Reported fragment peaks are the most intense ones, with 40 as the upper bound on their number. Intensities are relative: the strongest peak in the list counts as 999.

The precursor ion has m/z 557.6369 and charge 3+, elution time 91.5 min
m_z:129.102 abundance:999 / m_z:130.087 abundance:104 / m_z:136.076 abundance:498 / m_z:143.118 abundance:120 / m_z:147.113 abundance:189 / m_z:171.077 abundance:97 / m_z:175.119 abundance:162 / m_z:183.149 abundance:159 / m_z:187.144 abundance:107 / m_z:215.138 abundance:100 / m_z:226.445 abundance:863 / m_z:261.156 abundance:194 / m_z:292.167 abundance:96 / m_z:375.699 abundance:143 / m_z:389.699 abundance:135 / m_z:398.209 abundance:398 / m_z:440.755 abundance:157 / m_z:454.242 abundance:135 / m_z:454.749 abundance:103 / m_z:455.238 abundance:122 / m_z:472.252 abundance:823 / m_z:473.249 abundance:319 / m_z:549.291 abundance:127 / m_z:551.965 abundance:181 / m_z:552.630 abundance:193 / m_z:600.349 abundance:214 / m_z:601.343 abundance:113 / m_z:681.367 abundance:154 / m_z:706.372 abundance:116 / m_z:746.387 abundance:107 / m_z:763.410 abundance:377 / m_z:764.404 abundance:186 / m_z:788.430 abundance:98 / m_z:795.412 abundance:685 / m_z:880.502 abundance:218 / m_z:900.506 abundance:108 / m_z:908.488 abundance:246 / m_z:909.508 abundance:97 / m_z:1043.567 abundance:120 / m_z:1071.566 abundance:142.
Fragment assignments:
| m/z | ion |
|---|---|
| 147.113 | y1 |
| 261.156 | y2 |
| 472.252 | y4 |
| 600.349 | y5 |
| 763.410 | y6 |
| 681.367 | b6 |
| 795.412 | b7 |
| 398.209 | b7^2 |
| 908.488 | b8 |
| 454.749 | b8^2 |
| 1071.566 | b9 |
| 129.102 | y1-H2O |
| 130.087 | y1-NH3 |
| 454.242 | y4-H2O |
| 292.167 | y5-NH3^2 |
| 746.387 | y6-NH3 |
| 175.119 | b3-H2O^2 |
| 389.699 | b7-NH3^2 |
| 183.149 | a2 |
| 880.502 | a8 |
| 1043.567 | a9 |
| 551.965 | precursor-NH3^3 |
| 136.076 | immonium Y |
ID: PIREQGNIYKPNNK (very strong)
Share of listed intensity explained: 68%
Protein: Caveolin-1 (CAV1, Q03135)
Position in protein: 17-30
Protein's organism: Homo sapiens
Neutral mass: 1669.889 Da
Cleavage: one end was not made by the enzyme

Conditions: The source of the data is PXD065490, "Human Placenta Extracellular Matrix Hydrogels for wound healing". The specimen is from Homo sapiens. Conditions of this sample: material: decellularized placental extracellular matrix. Peptides were produced with trypsin as the protease. The spectra were recorded on Orbitrap Exploris 480.